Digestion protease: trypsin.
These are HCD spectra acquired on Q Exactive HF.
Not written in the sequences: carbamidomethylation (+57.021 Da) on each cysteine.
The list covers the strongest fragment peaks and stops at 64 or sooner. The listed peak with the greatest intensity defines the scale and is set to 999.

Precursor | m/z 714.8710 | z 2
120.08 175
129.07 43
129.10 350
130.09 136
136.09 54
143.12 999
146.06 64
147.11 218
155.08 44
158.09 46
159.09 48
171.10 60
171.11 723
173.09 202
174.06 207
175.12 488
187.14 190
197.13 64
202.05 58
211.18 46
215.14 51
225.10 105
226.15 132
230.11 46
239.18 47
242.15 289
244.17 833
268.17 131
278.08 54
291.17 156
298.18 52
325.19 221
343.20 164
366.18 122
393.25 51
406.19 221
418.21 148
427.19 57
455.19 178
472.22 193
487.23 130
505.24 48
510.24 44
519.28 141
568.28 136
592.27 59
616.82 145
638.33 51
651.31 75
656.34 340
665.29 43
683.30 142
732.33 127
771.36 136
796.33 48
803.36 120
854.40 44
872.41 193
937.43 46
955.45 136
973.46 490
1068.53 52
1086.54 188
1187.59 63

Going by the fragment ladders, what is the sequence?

The precursor has m/z 714.8710 and charge 2+, which gives a neutral mass of 1427.727 Da.

y series, read from the C-terminus, beginning at water plus a proton (19.018):
y1 147.11: +128.09 = K
y3 291.17: +144.06 = a gap consistent with G + S
y4 406.19: +115.02 = D
y5 519.28: +113.09 = L/I
y6 656.34: +137.06 = H
y7 771.36: +115.02 = D
y8 872.41: +101.05 = T
y9 973.46: +101.05 = T
y10 1086.54: +113.08 = L/I
y11 1187.59: +101.05 = T
From the final y ion to the whole peptide (MH+): 241.14 = a gap consistent with L/I + Q

b ladder, starting at 1.007 for a proton, read from the N-terminus:
b2 171.11: +170.10 = a gap consistent with A + V, or G + L/I
b3 242.15: +71.04 = A
b4 343.20: +101.05 = T

That gives [170.10 Da]ATLTTDHLD[144.06 Da]K; these steps do not settle the rest. L is written for L/I.

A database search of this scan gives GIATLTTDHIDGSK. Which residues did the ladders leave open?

GI weighs 170.106, for the gap of 170.10.
GS weighs 144.053, for the gap of 144.06.
Peptide mass: 1427.726 Da (calculated).

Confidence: 0.99
Peak assignments:
- y1-H2O, 129.10
- y1-NH3, 130.09
- a2, 143.12
- y1, 147.11
- internal-AT-H2O, 155.08
- b2, 171.11
- internal-AT, 173.09
- internal-TL-CO, 187.14
- internal-TL-H2O, 197.13
- internal-TL, 215.14
- b3, 242.15
- y3, 291.17
- b4-H2O, 325.19
- b4, 343.20
- internal-DHI, 366.18
- y4, 406.19
- y9++, 487.23
- y5, 519.28
- y6-H2O, 638.33
- y6, 656.34
- y7, 771.36
- y8-H2O, 854.40
- y8, 872.41
- y9-H2O, 955.45
- y9, 973.46
- y10-H2O, 1068.53
- y10, 1086.54
- y11, 1187.59